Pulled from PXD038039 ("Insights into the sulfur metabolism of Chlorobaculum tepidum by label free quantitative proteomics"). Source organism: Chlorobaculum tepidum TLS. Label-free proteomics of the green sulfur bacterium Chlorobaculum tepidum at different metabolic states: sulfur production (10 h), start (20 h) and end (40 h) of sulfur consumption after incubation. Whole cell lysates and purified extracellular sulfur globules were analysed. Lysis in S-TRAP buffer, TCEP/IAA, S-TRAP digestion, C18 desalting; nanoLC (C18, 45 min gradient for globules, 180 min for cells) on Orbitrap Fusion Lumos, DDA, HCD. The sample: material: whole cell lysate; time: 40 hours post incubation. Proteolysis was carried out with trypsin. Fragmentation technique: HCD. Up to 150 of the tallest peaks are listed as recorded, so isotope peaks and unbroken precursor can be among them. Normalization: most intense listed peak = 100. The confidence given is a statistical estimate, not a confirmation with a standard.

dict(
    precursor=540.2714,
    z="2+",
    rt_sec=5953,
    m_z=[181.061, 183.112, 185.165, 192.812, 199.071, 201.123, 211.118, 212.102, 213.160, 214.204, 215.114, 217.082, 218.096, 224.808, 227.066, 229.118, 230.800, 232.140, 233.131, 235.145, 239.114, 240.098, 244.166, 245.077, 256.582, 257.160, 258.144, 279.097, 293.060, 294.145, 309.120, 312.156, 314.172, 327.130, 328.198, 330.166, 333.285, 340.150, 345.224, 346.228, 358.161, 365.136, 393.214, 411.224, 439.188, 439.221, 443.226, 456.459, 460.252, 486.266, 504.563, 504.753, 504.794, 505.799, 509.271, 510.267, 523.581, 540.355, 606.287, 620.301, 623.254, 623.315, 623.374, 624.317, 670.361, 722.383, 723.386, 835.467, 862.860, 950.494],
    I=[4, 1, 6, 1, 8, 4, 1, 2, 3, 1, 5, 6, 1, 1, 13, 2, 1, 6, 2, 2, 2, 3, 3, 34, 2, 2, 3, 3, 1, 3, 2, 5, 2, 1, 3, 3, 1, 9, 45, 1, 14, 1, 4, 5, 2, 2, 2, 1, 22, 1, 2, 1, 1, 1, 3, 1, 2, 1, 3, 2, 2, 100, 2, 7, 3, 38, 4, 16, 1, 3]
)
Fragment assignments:
  623.315 y5+
  345.224 y3+
  722.383 y6+
  245.077 b2+
  460.252 y4+
  835.467 y7+
  358.161 b3+
  227.066 b2-H2O+
  340.150 b3-H2O+
  624.317 y5+ 13C
  185.165 int. LV-CO
  232.140 y2+
  217.082 a2+
  215.114 y2-NH3+
  201.123 int. DL-CO
  723.386 y6+ 13C
  950.494 y8+
  328.198 y3-NH3+
  606.287 y5-NH3+
  279.097 int. YD
  330.166 a3+
  213.160 int. LV
  439.221 b4-H2O+
  229.118 int. DL
  443.226 y4-NH3+
  346.228 y3+ 13C
Possible identities:
* EDLVYDLGR - 0.99
Modified residues: none
Calculated mass: 1078.5295 Da
Matched intensity: 79%
Bond coverage: 7 of 8
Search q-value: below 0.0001
Protein match: Adenylylsulfate reductase, alpha subunit (apsA, Q8KE27)
Protein positions: 97-105
Precursor neutral mass: 1078.528 Da